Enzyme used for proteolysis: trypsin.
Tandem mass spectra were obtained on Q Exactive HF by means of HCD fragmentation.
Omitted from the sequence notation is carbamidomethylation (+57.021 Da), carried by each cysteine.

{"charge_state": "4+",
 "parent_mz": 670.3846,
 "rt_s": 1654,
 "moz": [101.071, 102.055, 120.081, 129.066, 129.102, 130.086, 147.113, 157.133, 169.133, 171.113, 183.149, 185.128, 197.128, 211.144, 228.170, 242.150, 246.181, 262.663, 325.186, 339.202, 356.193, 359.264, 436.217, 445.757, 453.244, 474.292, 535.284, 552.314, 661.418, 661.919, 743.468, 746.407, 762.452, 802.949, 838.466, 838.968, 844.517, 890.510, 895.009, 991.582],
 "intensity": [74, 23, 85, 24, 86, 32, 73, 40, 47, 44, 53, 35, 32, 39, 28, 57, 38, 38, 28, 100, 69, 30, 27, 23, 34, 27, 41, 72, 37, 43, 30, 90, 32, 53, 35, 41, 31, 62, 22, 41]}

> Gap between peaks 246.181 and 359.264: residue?
Subtraction gives 113.083, which matches the residue mass of leucine or isoleucine (L/I) (113.084).

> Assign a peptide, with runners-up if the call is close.
LGANPVPLQLAIGAEDKFTGVIDLVK
How sure: near certain, 99%
Runners-up: nothing close

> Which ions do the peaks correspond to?
y_1 147.113, y_2 246.181, y_3 359.264, y_4 474.292, y_7 743.468, y_8 844.517, y_9 991.582, y_14++ 746.407, y_15++ 802.949, y_16++ 838.466, y_17++ 895.009, b_2 171.113, b_3 242.150, b_4 356.193, b_5 453.244, b_6 552.314, b_8 762.452, b_9 890.510, y_1-H2O 129.102, y_1-NH3 130.086, y_2-H2O 228.170, b_5-NH3 436.217, b_6-NH3 535.284, internal-GA 129.066, internal-LA-CO 157.133, internal-PV-CO 169.133, internal-PL-CO 183.149, internal-LA 185.128, internal-PV 197.128, internal-PL 211.144, internal-PLQ 339.202, immonium Q 101.071, immonium E 102.055, immonium F 120.081, y_16++ isotope 838.968

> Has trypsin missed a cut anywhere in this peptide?
The number of missed sites is 1: after K17.